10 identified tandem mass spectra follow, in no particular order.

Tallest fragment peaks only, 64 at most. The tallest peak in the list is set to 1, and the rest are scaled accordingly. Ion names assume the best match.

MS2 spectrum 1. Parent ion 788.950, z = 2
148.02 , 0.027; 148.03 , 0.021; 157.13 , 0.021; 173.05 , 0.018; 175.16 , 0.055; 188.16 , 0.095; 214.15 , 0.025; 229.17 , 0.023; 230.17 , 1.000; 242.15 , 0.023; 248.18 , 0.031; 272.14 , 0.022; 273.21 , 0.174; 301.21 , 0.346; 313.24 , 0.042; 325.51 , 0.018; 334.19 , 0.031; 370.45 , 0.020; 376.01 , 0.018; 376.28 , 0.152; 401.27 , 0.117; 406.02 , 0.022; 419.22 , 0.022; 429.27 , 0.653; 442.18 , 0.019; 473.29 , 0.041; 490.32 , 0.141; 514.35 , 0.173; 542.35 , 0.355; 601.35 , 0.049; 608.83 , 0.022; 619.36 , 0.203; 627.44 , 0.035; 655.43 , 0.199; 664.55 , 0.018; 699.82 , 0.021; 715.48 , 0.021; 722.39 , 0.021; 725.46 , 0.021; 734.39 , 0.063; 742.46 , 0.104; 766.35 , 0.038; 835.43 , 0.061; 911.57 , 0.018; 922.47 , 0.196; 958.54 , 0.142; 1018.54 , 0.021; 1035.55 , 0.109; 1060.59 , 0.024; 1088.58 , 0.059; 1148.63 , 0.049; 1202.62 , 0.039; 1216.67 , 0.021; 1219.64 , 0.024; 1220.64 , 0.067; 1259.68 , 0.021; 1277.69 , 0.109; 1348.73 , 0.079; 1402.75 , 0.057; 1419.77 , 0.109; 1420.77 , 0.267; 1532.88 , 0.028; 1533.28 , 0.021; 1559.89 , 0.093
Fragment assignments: {"214.15": "int. QI-CO", "230.17": "tag ion", "242.15": "int. QI", "273.21": "a(1)", "301.21": "b(1)", "376.28": "y(1)", "401.27": "a(2)", "429.27": "b(2)", "473.29": "y(2)-NH3", "490.32": "y(2)", "514.35": "a(3)", "542.35": "b(3)", "601.35": "y(3)-H2O", "619.36": "y(3)", "627.44": "a(4)", "655.43": "b(4)", "734.39": "y(4)", "742.46": "b(5)", "835.43": "y(5)", "922.47": "y(6)", "958.54": "b(7)", "1035.55": "y(7)", "1148.63": "y(8)", "1259.68": "y(9)-NH3"}
Potential peptides:
1. [+229.1629]-AQIISTDENK[+229.1629] (prob. 99%)
Chemical formula: C62[13C]8H119N15[15N]2O23
Intensity explained: 72%
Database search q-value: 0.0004
Taxon: Mus musculus

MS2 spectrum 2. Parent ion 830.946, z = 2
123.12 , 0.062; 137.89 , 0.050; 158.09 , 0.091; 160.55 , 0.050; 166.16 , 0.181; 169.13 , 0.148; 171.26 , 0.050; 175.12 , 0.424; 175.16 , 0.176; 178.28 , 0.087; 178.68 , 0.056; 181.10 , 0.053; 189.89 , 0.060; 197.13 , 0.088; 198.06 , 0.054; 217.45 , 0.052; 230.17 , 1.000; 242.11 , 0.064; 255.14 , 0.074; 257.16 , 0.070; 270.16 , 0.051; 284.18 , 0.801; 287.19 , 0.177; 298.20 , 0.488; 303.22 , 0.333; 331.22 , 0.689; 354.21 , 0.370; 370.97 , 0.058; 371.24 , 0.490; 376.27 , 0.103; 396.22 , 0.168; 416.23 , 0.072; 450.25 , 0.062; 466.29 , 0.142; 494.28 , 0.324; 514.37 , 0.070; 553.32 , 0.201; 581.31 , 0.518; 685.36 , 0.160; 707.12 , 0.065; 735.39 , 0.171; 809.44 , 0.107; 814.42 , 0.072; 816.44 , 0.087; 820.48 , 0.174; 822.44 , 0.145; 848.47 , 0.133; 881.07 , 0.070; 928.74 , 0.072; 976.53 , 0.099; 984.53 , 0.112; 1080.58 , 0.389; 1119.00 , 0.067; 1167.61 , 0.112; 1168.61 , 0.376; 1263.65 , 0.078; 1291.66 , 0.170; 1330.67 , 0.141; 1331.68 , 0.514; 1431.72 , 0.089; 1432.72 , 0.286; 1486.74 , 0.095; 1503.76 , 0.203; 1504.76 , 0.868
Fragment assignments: {"158.09": "y(1)-NH3", "175.12": "y(1)", "230.17": "tag ion", "242.11": "int. SPG", "257.16": "y(2)-NH3", "303.22": "a(1)", "331.22": "b(1)", "354.21": "y(3)-NH3", "371.24": "y(3)", "396.22": "int. PGLQ", "466.29": "a(2)", "494.28": "b(2)", "553.32": "a(3)", "581.31": "b(3)", "685.36": "y(6)", "735.39": "b(5)", "820.48": "a(6)", "848.47": "b(6)", "976.53": "b(7)", "1080.58": "y(10)", "1167.61": "y(11)", "1330.67": "y(12)"}
Potential peptides:
1. [+229.1629]-TYSPGLQGQEPVR (prob. 99%)
Chemical formula: C70[13C]4H118N19[15N]O23
Intensity explained: 49%
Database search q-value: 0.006
Taxon: Mus musculus

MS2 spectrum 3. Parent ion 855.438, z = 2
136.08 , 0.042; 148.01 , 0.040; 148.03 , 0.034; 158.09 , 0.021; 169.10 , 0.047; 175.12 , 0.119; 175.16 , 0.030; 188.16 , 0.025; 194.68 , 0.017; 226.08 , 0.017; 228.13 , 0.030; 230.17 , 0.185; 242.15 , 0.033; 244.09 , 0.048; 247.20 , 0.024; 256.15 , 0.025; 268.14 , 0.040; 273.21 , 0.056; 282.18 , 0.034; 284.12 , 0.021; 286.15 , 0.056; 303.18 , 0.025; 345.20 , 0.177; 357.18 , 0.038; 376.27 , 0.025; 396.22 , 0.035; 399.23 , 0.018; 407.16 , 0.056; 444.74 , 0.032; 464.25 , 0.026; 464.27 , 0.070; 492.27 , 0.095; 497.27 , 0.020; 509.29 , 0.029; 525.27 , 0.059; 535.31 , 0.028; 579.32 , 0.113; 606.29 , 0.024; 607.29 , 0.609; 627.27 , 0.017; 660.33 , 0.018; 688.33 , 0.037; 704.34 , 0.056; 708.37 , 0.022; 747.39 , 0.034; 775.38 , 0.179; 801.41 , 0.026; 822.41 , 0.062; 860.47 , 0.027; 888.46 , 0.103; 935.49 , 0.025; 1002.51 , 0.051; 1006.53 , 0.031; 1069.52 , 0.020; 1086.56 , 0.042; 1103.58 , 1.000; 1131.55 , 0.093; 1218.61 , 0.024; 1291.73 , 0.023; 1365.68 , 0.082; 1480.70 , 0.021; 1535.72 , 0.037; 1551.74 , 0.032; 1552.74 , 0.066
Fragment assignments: {"136.08": "Imm-Y", "158.09": "y(1)-NH3", "169.10": "int. PA", "175.12": "y(1)", "226.08": "int. NE-H2O", "228.13": "int. IN", "230.17": "tag ion", "242.15": "int. LQ", "244.09": "int. NE", "282.18": "int. PAI", "284.12": "int. DPA", "286.15": "y(2)-NH3", "303.18": "y(2)", "345.20": "b(1)", "357.18": "int. INE", "396.22": "int. PAIN", "399.23": "y(3)-NH3", "407.16": "int. NEY", "464.27": "a(2)", "492.27": "b(2)", "525.27": "int. PAINE", "579.32": "y(4)", "607.29": "b(3)", "688.33": "int. PAINEY", "704.34": "b(4)", "708.37": "y(5)", "747.39": "a(5)", "775.38": "b(5)", "822.41": "y(6)", "860.47": "a(6)", "888.46": "b(6)", "935.49": "y(7)", "1002.51": "b(7)", "1006.53": "y(8)", "1086.56": "y(9)-NH3", "1103.58": "y(9)", "1131.55": "b(8)", "1218.61": "y(10)", "1365.68": "y(11)"}
Potential peptides:
1. [+229.1629]-DFDPAINEYLQR (prob. 99%)
Chemical formula: C74[13C]4H117N18[15N]O24
Intensity explained: 84%
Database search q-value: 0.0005

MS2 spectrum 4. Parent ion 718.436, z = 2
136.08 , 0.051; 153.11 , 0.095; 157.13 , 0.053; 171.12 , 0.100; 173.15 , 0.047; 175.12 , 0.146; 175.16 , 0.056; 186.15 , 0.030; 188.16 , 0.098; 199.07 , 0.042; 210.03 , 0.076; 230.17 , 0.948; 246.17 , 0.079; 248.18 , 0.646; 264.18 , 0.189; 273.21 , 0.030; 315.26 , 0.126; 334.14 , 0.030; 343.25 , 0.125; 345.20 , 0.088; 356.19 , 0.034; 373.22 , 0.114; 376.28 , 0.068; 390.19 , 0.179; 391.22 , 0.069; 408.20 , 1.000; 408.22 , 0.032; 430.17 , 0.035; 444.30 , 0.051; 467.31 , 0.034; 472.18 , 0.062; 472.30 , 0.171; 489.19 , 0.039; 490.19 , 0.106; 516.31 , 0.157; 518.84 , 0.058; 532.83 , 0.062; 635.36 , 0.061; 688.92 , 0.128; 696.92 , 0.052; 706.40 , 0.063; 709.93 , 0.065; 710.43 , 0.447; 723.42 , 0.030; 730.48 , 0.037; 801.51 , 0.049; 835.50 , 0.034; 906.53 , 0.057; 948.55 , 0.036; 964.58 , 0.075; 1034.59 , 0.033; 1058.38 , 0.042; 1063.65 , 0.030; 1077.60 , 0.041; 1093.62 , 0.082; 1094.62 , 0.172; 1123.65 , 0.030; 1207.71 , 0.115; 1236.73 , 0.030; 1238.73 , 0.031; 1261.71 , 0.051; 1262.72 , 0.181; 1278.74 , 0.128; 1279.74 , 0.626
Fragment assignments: {"136.08": "Imm-Y", "175.12": "y(1)", "230.17": "tag ion", "315.26": "a(1)", "343.25": "b(1)", "356.19": "y(3)-NH3", "373.22": "y(3)", "444.30": "a(2)", "472.30": "b(2)", "635.36": "b(3)", "706.40": "b(4)", "709.93": "precursor-NH3^2", "730.48": "y(4)", "801.51": "y(5)", "964.58": "y(6)", "1063.65": "b(5)", "1093.62": "y(7)"}
Potential peptides:
1. [+229.1629]-IEYAK[+229.1629]PTR (prob. 99%)
Chemical formula: C60[13C]8H112N14[15N]2O17
Intensity explained: 28%
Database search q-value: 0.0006
Taxon: Mus musculus

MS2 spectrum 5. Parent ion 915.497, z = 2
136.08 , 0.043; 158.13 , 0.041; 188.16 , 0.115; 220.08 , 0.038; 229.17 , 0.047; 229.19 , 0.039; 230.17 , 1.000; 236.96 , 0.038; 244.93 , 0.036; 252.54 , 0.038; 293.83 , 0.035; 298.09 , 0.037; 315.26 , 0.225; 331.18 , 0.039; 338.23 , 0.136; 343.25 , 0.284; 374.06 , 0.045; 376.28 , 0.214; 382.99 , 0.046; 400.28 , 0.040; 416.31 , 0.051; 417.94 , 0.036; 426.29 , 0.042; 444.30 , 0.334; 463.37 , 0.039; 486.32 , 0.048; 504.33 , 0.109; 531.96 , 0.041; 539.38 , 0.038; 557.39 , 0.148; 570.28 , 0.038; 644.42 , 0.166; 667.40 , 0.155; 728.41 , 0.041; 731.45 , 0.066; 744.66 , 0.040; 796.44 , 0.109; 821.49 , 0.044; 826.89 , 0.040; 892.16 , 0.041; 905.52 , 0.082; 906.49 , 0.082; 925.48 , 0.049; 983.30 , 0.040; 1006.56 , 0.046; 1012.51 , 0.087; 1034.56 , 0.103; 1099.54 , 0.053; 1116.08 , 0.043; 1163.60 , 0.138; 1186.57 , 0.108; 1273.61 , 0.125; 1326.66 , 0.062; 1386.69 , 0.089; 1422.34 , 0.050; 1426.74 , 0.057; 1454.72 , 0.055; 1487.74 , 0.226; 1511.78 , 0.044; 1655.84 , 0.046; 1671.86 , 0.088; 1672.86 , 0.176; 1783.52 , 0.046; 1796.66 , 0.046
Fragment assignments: {"136.08": "Imm-Y", "230.17": "tag ion", "315.26": "a(1)", "343.25": "b(1)", "376.28": "y(1)", "416.31": "a(2)", "426.29": "b(2)-H2O", "444.30": "b(2)", "486.32": "y(2)-H2O", "504.33": "y(2)", "539.38": "b(3)-H2O", "557.39": "b(3)", "644.42": "b(4)", "667.40": "y(3)", "731.45": "b(5)", "796.44": "y(4)", "905.52": "b(7)", "906.49": "precursor-H2O^2", "925.48": "y(5)", "1006.56": "a(8)", "1012.51": "y(6)", "1034.56": "b(8)", "1099.54": "y(7)", "1163.60": "b(9)", "1186.57": "y(8)", "1273.61": "y(9)", "1326.66": "b(10)", "1386.69": "y(10)", "1454.72": "b(11)", "1487.74": "y(11)"}
Potential peptides:
1. [+229.1629]-ITLSSSSEEYQK[+229.1629] (prob. 99%)
Chemical formula: C74[13C]8H134N16[15N]2O28
Intensity explained: 71%
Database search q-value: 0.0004
Taxon: Mus musculus

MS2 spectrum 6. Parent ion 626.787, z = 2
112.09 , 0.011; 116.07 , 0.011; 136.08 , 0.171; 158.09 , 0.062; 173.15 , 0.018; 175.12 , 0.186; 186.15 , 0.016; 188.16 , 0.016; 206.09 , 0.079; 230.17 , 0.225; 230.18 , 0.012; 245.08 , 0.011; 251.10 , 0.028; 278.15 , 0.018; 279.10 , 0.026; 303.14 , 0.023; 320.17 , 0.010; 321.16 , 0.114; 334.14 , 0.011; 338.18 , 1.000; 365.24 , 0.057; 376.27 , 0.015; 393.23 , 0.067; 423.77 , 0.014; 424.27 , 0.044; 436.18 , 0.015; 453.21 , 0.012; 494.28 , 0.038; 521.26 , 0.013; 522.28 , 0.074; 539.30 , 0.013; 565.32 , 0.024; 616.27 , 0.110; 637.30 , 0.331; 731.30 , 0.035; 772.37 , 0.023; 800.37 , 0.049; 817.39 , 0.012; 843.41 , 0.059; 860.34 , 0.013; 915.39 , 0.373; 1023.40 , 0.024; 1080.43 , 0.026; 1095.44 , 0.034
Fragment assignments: {"112.09": "Imm-R-NH3", "136.08": "Imm-Y", "158.09": "y(1)-NH3", "175.12": "y(1)", "230.17": "tag ion", "245.08": "int. ED", "251.10": "int. DY-CO", "279.10": "int. DY", "320.17": "y(2)-H2O", "321.16": "y(2)-NH3", "338.18": "y(2)", "365.24": "a(1)", "393.23": "b(1)", "436.18": "y(3)-NH3", "453.21": "y(3)", "494.28": "a(2)", "522.28": "b(2)", "616.27": "y(4)", "637.30": "b(3)", "731.30": "y(5)", "772.37": "a(4)", "800.37": "b(4)", "860.34": "y(6)", "915.39": "b(5)"}
Potential peptides:
1. [+229.1629]-YEDYDYR (prob. 99%)
Chemical formula: C54[13C]4H78N11[15N]O19
Intensity explained: 86%
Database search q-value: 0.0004
Taxon: Mus musculus

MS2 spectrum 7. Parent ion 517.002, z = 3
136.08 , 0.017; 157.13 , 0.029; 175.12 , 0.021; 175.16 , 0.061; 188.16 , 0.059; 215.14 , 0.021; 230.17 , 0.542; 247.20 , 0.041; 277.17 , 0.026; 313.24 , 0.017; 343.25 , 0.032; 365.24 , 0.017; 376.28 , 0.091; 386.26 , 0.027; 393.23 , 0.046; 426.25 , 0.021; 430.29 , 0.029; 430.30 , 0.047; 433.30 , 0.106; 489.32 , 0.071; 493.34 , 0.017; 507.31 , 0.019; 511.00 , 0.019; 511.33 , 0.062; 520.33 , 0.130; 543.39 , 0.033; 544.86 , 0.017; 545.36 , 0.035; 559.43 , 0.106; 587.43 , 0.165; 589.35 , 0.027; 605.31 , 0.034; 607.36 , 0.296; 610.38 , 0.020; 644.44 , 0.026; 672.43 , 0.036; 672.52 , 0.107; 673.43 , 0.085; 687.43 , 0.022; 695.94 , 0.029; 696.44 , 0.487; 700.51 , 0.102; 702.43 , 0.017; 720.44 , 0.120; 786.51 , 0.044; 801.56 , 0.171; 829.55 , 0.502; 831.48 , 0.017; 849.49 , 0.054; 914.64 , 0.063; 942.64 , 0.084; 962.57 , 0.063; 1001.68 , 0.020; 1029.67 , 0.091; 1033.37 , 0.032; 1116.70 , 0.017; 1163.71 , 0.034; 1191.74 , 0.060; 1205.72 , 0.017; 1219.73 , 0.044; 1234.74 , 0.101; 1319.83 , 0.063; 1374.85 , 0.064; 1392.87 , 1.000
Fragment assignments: {"230.17": "tag ion", "376.28": "y(1)", "433.30": "y(2)", "511.00": "precursor-H2O^3", "520.33": "y(3)", "559.43": "a(1)", "587.43": "b(1)", "589.35": "y(4)-H2O", "607.36": "y(4)", "672.52": "a(2)", "700.51": "b(2)", "702.43": "y(5)-H2O", "720.44": "y(5)", "801.56": "a(3)", "829.55": "b(3)", "831.48": "y(6)-H2O", "849.49": "y(6)", "914.64": "a(4)", "942.64": "b(4)", "962.57": "y(7)", "1001.68": "a(5)", "1029.67": "b(5)", "1116.70": "b(6)"}
Potential peptides:
1. [+229.1629]-K[+229.1629]LEISSGK[+229.1629] (prob. 99%)
Chemical formula: C61[13C]12H128N13[15N]3O19
Intensity explained: 50%
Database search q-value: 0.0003
Taxon: Mus musculus

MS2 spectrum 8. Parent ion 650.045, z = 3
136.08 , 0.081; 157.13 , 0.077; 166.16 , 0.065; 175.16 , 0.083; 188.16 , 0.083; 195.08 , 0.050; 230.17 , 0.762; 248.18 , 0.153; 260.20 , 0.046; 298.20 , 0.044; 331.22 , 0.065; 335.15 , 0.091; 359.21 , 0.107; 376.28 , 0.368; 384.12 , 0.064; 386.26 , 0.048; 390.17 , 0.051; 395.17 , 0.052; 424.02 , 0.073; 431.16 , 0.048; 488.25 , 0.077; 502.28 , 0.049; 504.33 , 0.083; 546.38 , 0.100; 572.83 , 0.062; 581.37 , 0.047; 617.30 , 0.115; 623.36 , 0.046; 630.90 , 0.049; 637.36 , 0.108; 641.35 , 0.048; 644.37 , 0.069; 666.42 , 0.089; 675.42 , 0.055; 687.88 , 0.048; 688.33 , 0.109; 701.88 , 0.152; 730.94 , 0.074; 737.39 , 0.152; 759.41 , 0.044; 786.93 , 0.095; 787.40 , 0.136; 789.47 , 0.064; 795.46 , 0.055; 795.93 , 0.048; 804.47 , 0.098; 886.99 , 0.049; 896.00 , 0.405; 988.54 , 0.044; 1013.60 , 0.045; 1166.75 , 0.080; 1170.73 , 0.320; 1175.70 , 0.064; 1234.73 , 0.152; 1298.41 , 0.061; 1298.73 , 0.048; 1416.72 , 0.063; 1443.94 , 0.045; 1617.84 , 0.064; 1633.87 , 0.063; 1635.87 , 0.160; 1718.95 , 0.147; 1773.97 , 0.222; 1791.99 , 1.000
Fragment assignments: {"230.17": "tag ion", "331.22": "a(1)", "359.21": "b(1)", "376.28": "y(1)", "488.25": "b(2)", "546.38": "y(3)", "572.83": "b(6)^2", "581.37": "y(6)^2", "617.30": "b(3)", "630.90": "y(7)^2", "637.36": "b(7)^2", "644.37": "precursor-NH3^3", "666.42": "y(8)^2", "675.42": "y(4)", "688.33": "b(4)", "701.88": "b(8)^2", "730.94": "y(9)^2", "737.39": "b(9)^2", "759.41": "a(5)", "786.93": "b(10)^2", "787.40": "b(5)", "795.46": "y(10)^2", "804.47": "y(5)"}
Potential peptides:
1. [+229.1629]-EEEAVK[+229.1629]EEAVK[+229.1629] (prob. 99%)
Chemical formula: C77[13C]12H149N16[15N]3O28
Intensity explained: 40%
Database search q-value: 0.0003
Taxon: Mus musculus

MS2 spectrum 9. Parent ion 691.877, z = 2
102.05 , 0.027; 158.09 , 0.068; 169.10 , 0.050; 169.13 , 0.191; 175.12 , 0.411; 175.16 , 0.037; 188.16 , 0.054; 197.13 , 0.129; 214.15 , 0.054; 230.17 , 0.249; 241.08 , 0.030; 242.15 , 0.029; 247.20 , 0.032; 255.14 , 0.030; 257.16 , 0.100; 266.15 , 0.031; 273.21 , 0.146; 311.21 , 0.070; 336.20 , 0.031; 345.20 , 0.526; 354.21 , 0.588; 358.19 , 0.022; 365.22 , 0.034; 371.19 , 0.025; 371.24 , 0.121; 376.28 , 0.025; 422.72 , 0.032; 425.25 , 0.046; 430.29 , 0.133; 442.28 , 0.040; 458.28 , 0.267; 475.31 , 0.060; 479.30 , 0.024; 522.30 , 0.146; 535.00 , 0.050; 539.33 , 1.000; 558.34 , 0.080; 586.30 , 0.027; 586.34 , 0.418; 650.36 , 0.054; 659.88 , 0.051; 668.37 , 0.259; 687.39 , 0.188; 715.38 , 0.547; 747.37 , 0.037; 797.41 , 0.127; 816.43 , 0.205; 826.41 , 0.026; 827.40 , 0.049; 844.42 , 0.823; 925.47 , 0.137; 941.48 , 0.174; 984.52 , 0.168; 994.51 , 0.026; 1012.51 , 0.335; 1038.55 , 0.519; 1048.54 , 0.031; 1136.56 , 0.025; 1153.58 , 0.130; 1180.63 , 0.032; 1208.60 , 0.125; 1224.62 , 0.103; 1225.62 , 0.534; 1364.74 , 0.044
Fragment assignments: {"102.05": "Imm-E", "158.09": "y(1)-NH3", "169.10": "int. PA", "169.13": "int. PV-CO", "175.12": "y(1)", "197.13": "int. PV", "214.15": "int. LQ-CO", "230.17": "tag ion", "242.15": "int. LQ", "257.16": "y(2)-NH3", "266.15": "int. PAP", "345.20": "b(1)", "354.21": "y(3)-NH3", "365.22": "int. PAPV", "371.19": "int. LQE", "371.24": "y(3)", "425.25": "y(4)-NH3", "430.29": "a(2)", "442.28": "y(4)", "458.28": "b(2)", "522.30": "y(5)-NH3", "539.33": "y(5)", "558.34": "a(3)", "586.34": "b(3)", "650.36": "y(6)-H2O", "668.37": "y(6)", "687.39": "a(4)", "715.38": "b(4)", "797.41": "y(7)", "816.43": "a(5)", "826.41": "b(5)-H2O", "827.40": "b(5)-NH3", "844.42": "b(5)", "925.47": "y(8)", "941.48": "b(6)", "984.52": "a(7)", "994.51": "b(7)-H2O", "1012.51": "b(7)", "1038.55": "y(9)"}
Potential peptides:
1. [+229.1629]-DLQEEPAPVR (prob. 99%)
Chemical formula: C57[13C]4H100N15[15N]O20
Intensity explained: 83%
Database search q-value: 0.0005
Taxon: Mus musculus

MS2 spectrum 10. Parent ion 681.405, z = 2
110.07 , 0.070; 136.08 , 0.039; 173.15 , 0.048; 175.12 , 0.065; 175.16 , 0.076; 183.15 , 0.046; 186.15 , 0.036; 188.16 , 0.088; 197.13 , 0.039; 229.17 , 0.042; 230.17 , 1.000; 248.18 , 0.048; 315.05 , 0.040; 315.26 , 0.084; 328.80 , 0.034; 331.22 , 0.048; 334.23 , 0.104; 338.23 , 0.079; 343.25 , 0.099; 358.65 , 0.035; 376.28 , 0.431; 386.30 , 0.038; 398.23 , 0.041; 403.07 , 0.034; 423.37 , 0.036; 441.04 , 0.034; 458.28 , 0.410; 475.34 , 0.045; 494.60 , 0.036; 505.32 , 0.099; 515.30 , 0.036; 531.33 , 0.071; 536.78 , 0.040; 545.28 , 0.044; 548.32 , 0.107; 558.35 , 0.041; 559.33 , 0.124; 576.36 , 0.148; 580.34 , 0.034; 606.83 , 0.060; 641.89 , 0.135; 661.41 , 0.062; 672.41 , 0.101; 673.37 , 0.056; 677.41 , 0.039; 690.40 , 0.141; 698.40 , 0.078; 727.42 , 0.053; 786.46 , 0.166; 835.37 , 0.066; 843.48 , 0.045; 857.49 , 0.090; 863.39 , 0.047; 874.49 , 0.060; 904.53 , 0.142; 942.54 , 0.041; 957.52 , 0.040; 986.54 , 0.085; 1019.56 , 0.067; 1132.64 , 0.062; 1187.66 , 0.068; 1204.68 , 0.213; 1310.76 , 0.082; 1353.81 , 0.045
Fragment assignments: {"230.17": "tag ion", "315.26": "a(1)", "343.25": "b(1)", "376.28": "y(1)", "458.28": "b(2)", "505.32": "y(2)", "531.33": "a(3)", "558.35": "y(3)-H2O", "559.33": "b(3)", "576.36": "y(3)", "672.41": "b(4)", "673.37": "y(4)-NH3", "690.40": "y(4)", "786.46": "b(5)", "857.49": "b(6)", "904.53": "y(6)", "986.54": "b(7)", "1019.56": "y(7)"}
Potential peptides:
1. [+229.1629]-LDTLNAEK[+229.1629] (prob. 99%)
Chemical formula: C54[13C]8H106N12[15N]2O19
Intensity explained: 56%
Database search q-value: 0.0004
Taxon: Mus musculus

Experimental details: The analysed material came from Mus musculus. The proteins underwent trypsin digestion. The measurements were made on Orbitrap Fusion Lumos.